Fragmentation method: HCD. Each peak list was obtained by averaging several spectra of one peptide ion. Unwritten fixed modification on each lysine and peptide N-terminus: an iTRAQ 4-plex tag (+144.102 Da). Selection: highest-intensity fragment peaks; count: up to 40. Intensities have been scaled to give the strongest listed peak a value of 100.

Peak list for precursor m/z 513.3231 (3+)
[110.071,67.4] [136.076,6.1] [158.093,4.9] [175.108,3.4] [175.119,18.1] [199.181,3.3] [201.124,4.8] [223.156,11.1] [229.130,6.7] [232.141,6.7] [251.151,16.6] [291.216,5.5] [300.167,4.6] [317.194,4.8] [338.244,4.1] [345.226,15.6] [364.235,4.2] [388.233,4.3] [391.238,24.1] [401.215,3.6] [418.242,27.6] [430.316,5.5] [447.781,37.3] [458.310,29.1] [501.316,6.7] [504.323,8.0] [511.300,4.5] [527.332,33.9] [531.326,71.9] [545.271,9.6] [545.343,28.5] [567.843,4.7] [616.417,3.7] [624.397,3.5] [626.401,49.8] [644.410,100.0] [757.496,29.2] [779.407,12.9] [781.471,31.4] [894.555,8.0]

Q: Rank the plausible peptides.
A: SLISVIHLITAAR (almost certain, 99%)

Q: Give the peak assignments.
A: 110.07 immonium H; 158.09 y1-NH3; 175.12 y1; 201.12 int IS; 223.16 int IH-CO; 229.13 y2-NH3; 232.14 b1; 251.15 int IH; 300.17 y3-NH3; 317.19 y3; 345.23 b2; 364.24 int IHL; 391.24 y7++; 401.22 y4-NH3; 418.24 y4; 430.32 a3; 447.78 b7++; 458.31 b3; 504.32 b8++; 527.33 b4-H2O; 531.33 y5; 545.34 b4; 616.42 a5; 626.40 b5-H2O; 644.41 b5; 757.50 b6; 781.47 y7; 894.56 b7

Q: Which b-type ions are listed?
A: b1, b2, b3, b4, b5, b6, b7 and b8.

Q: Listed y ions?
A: y1, y3, y4, y5 and y7.

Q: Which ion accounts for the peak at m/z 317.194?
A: The peak at m/z 317.194 is assigned to y3, which represents the last 3 residues (AAR), charge 1+.